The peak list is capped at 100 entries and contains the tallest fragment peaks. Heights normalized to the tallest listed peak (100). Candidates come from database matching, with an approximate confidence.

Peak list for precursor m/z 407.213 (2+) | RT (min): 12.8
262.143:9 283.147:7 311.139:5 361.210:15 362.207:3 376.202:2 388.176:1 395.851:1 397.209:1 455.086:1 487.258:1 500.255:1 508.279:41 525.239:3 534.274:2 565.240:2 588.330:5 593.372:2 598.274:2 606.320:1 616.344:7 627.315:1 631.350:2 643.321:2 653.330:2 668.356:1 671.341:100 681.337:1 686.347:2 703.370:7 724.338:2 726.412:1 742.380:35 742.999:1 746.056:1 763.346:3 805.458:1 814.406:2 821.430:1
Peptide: AAYFVDK
Estimated probability: 99%
Next best: none in contention
Chemical formula: C39H56N8O11
Matched intensity: 78%
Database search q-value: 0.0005
Measured neutral mass: 812.411 Da
Order not shown by the fragments: D6-K7
Matched peaks: 262.14: y2; 283.15: internal YF-CO; 311.14: internal YF; 361.21: y3; 508.28: y4; 525.24: internal YFVD; 534.27: b5-H2O; 653.33: y5-H2O; 671.34: y5; 742.38: y6

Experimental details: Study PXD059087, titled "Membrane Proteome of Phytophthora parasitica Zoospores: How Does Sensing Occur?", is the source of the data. Sampled organism(s): Phytophthora nicotianae. Sample conditions: material: zoospore flagella membrane fraction; time: zoospore stage; medium: V8 liquid medium, then 2% water agar for 7 days, zoospores released in water; extract: membrane-enriched (Mem-PER), SDS-PAGE gel band in-gel tryptic digest. The proteins had been digested by trypsin. The data come from timsTOF Pro.